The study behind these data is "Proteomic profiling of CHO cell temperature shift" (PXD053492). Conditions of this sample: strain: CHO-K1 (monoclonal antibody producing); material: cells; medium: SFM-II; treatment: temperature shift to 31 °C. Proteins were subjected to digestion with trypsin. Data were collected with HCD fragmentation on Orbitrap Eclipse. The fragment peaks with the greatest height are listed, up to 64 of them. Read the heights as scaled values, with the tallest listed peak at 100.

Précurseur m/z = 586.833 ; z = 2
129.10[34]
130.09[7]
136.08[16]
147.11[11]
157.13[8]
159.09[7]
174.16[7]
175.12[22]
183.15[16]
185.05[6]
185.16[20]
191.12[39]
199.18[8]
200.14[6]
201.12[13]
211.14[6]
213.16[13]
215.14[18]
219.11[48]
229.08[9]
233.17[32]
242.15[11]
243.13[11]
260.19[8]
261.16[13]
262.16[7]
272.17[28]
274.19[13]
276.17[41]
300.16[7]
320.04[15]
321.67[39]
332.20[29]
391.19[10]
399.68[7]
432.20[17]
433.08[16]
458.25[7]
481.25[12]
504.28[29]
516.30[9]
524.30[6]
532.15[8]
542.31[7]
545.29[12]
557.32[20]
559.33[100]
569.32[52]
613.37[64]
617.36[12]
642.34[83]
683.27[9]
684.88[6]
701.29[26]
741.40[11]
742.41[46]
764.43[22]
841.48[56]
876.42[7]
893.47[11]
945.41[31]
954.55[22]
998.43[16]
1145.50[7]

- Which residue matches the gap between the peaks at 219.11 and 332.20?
  Difference 113.09, in line with leucine or isoleucine (L/I) (residue mass 113.08).

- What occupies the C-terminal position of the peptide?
  Arginine (R).

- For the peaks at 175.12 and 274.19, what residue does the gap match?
  Observed 99.07, residue mass 99.07, matched to valine (V).

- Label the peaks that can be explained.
  175.12: y1+ +R, 274.19: y2+ +V, 613.37: y5+ +PLE, 742.41: y6+ +E, 841.48: y7+ +V, 219.11: b2+ +AF, 332.20: b3+ +I, 542.31: y9-H2O++, 191.12: a2+

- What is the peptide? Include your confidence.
  AFIVEPLEVR
Conf.: very high